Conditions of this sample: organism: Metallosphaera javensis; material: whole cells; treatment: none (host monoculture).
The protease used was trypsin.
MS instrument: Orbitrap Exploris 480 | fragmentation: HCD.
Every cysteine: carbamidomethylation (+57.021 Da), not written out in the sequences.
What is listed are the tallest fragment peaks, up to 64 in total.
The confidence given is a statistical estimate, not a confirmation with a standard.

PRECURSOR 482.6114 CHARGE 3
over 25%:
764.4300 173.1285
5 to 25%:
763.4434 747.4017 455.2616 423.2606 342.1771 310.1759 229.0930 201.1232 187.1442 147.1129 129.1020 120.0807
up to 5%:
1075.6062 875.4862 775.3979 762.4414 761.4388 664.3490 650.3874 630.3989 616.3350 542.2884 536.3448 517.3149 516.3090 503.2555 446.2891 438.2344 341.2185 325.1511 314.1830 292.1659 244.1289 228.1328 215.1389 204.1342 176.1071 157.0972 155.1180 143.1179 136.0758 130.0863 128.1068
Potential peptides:
* TIGVSIGDEVTVKK (90%)
Modified residues: none
Molecular formula: C63H112N16O22
Monoisotopic mass: 1444.8137 Da
Matched intensity: 13%
Bonds covered: 4 of 13
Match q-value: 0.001
Precursor neutral mass: 1444.812 Da
Order taken from the database: T1-I2, G3-V4, S5-I6, G7-K13
Ions assigned: y1 147.11, y8 875.49, y10 1075.61, b2 215.14, y1-H2O 129.10, y1-NH3 130.09, a2 187.14
Likely co-fragmented peptide: SINNLLYK, charge 2, m/z 482.78; its peaks: b2 201.12, y2 310.18, y3 423.26, y4 536.34, y5 650.39, y6 764.43